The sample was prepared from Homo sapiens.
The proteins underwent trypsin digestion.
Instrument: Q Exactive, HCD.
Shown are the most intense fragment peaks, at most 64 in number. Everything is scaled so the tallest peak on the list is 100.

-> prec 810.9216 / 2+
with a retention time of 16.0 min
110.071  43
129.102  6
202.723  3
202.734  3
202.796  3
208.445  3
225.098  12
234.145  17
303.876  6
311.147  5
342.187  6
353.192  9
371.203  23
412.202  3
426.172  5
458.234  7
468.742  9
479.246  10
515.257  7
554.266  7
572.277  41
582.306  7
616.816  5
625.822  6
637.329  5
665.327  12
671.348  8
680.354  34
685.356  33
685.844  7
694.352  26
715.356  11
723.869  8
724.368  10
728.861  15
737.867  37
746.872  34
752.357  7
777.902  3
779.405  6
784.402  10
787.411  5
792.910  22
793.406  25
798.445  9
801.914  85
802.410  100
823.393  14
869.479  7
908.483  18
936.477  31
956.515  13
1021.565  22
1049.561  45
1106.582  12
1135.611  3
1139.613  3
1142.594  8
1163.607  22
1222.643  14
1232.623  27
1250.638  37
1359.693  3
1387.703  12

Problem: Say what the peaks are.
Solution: y_2 at 234.145; y_3 at 371.203; y_4 at 458.234; y_5 at 515.257; y_6 at 572.277; y_7 at 685.356; y_8 at 798.445; y_9 at 869.479; y_10 at 956.515; y_11 at 1142.594; b_3 at 342.187; b_4 at 479.246; b_5 at 665.327; b_6 at 752.357; b_7 at 823.393; b_7²⁺ at 412.202; b_8 at 936.477; b_8²⁺ at 468.742; b_9 at 1049.561; b_10 at 1106.582; b_11 at 1163.607; b_11²⁺ at 582.306; b_12 at 1250.638; b_12²⁺ at 625.822; b_13 at 1387.703; b_13²⁺ at 694.352; b_14²⁺ at 737.867; y_1-H2O at 129.102; y_3-H2O at 353.192; y_6-H2O at 554.266; y_14-H2O²⁺ at 723.869; b_12-H2O at 1232.623; b_12-H2O²⁺ at 616.816; b_13-NH3²⁺ at 685.844; b_14-H2O²⁺ at 728.861; a_5 at 637.329; a_8 at 908.483; a_9 at 1021.565; a_11 at 1135.611; a_12 at 1222.643; a_13 at 1359.693; precursor-H2O²⁺ at 801.914; precursor-NH3²⁺ at 802.410; SH internal at 225.098; Imm-H at 110.071; y_14-H2O²⁺ isotope at 724.368

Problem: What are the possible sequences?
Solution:
1. RANHWSAIIGGSHSK (0.99)

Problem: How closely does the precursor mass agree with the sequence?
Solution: Since the calculated m/z is 810.9213, the error works out to +0.4 ppm.

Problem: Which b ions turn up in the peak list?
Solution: b3, b4, b5, b6, b7, b8, b9, b10, b11, b12, b13 and b14.